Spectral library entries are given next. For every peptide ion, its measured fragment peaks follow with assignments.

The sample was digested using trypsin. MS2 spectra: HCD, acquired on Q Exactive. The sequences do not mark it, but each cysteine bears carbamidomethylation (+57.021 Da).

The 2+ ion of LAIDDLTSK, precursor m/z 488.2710
69.070/1,
70.065/5,
72.081/3,
74.060/1 <imm T>,
84.081/4 <imm K-NH3>,
86.097/100 <imm L/I>,
101.071/1,
104.053/1,
120.081/2,
129.103/5 <y1-H2O>,
130.087/3 <y1-NH3>,
136.076/16,
147.113/6 <y1>,
157.134/35 <a2>,
182.129/2,
183.113/4,
185.129/21 <b2>,
200.140/3,
201.124/2 <internal-ID-CO>,
215.140/1 <internal-LT>,
228.135/1,
229.119/3 <internal-ID>,
234.146/5 <y2>,
242.151/1,
258.146/2,
276.155/2,
299.140/4,
310.177/2,
335.193/6 <y3>,
341.219/1,
344.146/4 <internal-IDD>,
415.184/1 <internal-AIDD>,
427.182/2,
445.194/1 <internal-DDLT>,
448.278/3 <y4>,
479.260/1,
563.305/5 <y5>,
569.276/1,
635.308/2,
650.381/2,
678.332/10 <y6>,
748.389/1,
791.417/9 <y7>,
862.453/4 <y8>
Match probability: 99%